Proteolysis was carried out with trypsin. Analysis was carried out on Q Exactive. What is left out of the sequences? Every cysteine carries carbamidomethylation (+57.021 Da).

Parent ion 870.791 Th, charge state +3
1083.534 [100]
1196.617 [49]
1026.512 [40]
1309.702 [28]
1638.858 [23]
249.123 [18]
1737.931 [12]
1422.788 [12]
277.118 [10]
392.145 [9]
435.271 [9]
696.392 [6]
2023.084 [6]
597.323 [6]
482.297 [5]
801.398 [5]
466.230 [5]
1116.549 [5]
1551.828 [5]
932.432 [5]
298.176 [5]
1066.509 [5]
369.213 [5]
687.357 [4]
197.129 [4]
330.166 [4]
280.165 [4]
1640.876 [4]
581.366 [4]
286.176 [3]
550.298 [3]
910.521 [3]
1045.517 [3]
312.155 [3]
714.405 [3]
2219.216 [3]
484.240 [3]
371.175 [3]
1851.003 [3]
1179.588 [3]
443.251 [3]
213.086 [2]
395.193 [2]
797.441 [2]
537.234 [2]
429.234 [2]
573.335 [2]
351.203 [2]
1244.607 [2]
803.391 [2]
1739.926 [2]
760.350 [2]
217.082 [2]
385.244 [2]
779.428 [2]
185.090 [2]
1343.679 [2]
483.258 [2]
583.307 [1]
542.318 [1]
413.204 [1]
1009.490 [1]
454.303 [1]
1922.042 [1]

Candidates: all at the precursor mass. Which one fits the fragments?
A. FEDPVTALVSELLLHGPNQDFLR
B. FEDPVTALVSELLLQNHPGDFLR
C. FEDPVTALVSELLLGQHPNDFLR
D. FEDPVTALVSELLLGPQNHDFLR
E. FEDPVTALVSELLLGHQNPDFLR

FEDPVTALVSELLLGPQNHDFLR, choice D. Matches (b and y ions) = 16 for A, 16 for B, 17 for C, 19 for D and 17 for E.

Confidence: 99%
Peak labels: 435.27 = y3, 550.30 = y4, 687.36 = y5, 801.40 = y6, 1026.51 = y8, 1083.53 = y9, 1196.62 = y10, 1309.70 = y11, 1422.79 = y12, 1551.83 = y13, 1638.86 = y14, 1737.93 = y15, 1851.00 = y16, 1922.04 = y17, 2023.08 = y18, 2219.22 = y20, 277.12 = b2, 392.15 = b3, 760.35 = b7, 1009.49 = y8-17, 1066.51 = y9-17, 1179.59 = y10-17, 249.12 = a2, 185.09 = int. DP-28, 197.13 = int. PV, 213.09 = int. DP, 217.08 = int. SE, 280.17 = int. PVT-18, 286.18 = int. TAL, 298.18 = int. PVT, 312.16 = int. DPV, 330.17 = int. SEL, 369.21 = int. PVTA, 385.24 = int. VTAL, 413.20 = int. DPVT, 429.23 = int. LVSE, 443.25 = int. SELL, 482.30 = int. PVTAL, 581.37 = int. PVTALV